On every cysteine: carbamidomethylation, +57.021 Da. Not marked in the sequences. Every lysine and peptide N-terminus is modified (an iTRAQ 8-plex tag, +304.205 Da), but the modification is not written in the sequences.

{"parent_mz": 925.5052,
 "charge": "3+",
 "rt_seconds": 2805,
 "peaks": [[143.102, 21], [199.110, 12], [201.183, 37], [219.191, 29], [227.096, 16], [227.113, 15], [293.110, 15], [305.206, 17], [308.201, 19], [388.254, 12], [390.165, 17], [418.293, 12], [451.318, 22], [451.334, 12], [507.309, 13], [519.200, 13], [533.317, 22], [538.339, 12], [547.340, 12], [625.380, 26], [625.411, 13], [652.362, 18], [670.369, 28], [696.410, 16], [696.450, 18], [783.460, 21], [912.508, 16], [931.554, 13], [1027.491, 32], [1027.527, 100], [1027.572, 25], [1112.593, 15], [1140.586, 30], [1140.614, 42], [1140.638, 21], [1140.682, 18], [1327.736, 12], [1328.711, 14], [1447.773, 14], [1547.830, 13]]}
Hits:
1) TTYLEDLPPLPEYELASSK (0.99)
Molecular formula: C113[13C]14H200N26[15N]2O40
Calculated monoisotopic mass: 2773.4887 Da
Precursor mass error: +1.8 ppm
Matched intensity: 40%
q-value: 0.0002
Organism: Felis catus
Neutral mass: 2773.494 Da
Residues whose order the peaks leave open: T1-T2, P8-L10, P11-L15
Interpreted peaks: 1027.53 b6 | 1140.61 b7 | 670.37 b3 | 625.38 y3 | 451.32 y1 | 783.46 b4 | 652.36 b3-H2O | 390.17 internal PEY | 696.41 y4 | 912.51 b5 | 1447.77 b10 | 507.31 b2

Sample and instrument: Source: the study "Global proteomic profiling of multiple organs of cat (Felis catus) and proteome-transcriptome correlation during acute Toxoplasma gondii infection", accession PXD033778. Sample: Felis catus. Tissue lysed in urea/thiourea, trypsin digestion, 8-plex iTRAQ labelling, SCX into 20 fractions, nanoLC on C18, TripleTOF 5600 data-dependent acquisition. Sample details: time: 7 days post-infection. Digestion: trypsin. The mass spectrometer was TripleTOF 5600.